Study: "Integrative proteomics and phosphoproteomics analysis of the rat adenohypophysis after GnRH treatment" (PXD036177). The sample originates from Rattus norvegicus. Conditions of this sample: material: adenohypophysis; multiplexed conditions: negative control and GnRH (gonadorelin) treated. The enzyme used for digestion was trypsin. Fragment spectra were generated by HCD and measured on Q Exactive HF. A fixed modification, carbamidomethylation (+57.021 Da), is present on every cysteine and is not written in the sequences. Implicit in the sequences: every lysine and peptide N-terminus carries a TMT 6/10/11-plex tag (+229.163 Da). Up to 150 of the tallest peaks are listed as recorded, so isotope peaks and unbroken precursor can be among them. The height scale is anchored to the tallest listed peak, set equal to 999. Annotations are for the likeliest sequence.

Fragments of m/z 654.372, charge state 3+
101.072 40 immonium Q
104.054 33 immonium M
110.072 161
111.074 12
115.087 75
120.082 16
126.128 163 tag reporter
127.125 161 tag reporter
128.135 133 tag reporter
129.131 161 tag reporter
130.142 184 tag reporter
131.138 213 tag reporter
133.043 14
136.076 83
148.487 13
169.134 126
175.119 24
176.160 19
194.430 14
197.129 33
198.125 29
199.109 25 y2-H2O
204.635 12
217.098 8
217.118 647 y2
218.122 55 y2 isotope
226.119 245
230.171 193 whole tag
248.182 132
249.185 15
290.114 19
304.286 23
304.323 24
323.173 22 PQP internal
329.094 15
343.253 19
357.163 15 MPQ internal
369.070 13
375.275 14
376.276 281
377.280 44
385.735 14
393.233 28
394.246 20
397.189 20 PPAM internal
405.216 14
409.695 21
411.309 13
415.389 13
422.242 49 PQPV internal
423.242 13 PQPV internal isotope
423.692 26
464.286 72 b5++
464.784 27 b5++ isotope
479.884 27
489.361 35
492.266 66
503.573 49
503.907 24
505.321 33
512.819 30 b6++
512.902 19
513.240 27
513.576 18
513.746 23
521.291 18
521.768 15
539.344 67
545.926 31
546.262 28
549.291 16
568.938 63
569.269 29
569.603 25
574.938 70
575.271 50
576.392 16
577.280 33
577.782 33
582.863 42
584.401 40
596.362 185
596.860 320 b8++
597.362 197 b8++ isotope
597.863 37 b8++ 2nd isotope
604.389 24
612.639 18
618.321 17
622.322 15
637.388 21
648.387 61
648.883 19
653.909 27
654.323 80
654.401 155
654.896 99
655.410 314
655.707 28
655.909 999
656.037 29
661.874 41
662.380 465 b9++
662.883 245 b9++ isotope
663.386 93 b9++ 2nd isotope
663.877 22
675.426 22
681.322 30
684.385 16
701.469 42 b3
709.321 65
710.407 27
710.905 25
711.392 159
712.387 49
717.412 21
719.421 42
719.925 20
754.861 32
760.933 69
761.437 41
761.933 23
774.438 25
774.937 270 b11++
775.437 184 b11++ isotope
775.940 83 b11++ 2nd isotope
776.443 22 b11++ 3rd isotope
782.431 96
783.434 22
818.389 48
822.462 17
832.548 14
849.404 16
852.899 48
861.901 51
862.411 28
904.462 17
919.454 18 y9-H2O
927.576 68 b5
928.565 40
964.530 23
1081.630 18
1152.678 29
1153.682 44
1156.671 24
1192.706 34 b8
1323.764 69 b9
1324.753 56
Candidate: GGKPEPPAMPQPVPT
Reliability: confident, 98%
PTMs: only the fixed ones | Elemental formula: C83[13C]8H147N19[15N]2O24S | Matched intensity: 43% | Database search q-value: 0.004 | Specificity: one end was not made by the enzyme | Residues whose order the peaks leave open: G1-K3, P4-E5, P7-A8, P10-Q11, P12-V13, P14-T15